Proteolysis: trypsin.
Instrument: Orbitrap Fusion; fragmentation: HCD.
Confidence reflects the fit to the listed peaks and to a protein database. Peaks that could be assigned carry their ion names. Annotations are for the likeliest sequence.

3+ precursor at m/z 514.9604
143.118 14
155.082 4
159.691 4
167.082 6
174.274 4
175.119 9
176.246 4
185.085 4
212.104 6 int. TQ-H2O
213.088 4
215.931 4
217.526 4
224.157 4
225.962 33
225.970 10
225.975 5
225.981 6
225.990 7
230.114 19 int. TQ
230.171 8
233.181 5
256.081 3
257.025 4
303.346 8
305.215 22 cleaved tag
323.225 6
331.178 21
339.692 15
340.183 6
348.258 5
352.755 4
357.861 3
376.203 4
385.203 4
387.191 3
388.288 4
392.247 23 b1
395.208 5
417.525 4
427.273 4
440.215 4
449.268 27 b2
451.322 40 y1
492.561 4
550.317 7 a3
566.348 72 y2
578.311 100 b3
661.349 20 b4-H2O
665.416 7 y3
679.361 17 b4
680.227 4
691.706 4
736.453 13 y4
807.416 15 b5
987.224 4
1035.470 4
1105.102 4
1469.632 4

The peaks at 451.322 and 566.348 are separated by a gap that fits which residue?
Gap of 115.026 observed, consistent with residue mass 115.027 for aspartate (D).

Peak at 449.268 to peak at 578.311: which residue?
Here the gap is 129.043, a match for glutamate (E) with its residue mass of 129.043.

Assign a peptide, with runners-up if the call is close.
[+304.2071]-SGETQAVDK[+304.2071], confident

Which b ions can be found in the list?
b1, b2, b3, b4 and b5.

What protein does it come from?
Nuclear FMR1 interacting protein 2 (Nufip2, D3ZC82), residues 172 to 180.

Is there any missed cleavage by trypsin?
Missed cleavages: none.

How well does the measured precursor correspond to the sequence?
Computed m/z 514.9588, giving +3.1 ppm error.